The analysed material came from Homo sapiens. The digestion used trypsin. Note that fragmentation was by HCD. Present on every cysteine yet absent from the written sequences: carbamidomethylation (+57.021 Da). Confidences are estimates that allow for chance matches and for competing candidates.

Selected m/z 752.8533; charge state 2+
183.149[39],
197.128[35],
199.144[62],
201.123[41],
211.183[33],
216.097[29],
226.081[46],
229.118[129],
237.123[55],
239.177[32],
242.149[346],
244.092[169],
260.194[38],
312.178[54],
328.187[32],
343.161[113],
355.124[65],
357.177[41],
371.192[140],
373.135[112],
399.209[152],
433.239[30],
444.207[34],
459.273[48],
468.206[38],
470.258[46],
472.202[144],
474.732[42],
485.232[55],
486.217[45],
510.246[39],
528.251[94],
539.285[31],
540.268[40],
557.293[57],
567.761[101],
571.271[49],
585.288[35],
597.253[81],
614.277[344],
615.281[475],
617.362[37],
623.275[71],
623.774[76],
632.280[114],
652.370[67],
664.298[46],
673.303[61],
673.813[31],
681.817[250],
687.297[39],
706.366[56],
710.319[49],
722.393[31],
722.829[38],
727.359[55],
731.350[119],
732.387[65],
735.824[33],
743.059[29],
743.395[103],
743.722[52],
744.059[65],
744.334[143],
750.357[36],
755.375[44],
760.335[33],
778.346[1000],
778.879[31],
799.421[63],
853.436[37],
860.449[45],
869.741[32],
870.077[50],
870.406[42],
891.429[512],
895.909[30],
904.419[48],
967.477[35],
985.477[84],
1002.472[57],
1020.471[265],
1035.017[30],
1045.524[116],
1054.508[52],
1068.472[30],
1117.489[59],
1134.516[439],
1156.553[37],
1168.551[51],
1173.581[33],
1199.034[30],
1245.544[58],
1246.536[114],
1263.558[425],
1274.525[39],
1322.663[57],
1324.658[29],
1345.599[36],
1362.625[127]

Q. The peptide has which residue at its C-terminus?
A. Arginine (R).

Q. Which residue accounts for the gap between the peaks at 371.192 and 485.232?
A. A difference of 114.040 is observed; it matches asparagine (N), residue mass 114.043.

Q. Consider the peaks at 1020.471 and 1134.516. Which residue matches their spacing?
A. The two peaks differ by 114.045; this matches asparagine (N), residue mass 114.043.

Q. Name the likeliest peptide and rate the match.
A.
* (carb)-VVENEIYSESHR 0.99

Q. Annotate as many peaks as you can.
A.
int(VE-CO) 201.12
int(EN-CO) 216.10
int(EN-H2O) 226.08
int(VE) 229.12
b2 242.15
int(EN) 244.09
y2 312.18
int(VEN) 343.16
int(ENE-H2O) 355.12
int(NEI) 357.18
b3 371.19
int(ENE) 373.14
y3 399.21
b4-NH3 468.21
int(VENE) 472.20
b4 485.23
int(ENEI) 486.22
y4-H2O 510.25
y4 528.25
y9++ 567.76
b5-NH3 597.25
b5 614.28
y5 615.28
y10-H2O++ 623.28
y10-NH3++ 623.77
y10++ 632.28
y11-NH3++ 673.30
y11++ 681.82
b6 727.36
p-NH3++ 744.33
y6-H2O 760.34
y6 778.35
y7 891.43
y8 1020.47
y9-NH3 1117.49
y9 1134.52
y10-H2O 1245.54
y10-NH3 1246.54
y10 1263.56
y11-NH3 1345.60
y11 1362.63

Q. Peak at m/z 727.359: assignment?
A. Peak at m/z 727.359, assigned b6: the first 6 residues (VVENEI), charge 1+.

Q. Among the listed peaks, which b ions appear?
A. b2, b3, b4, b5 and b6.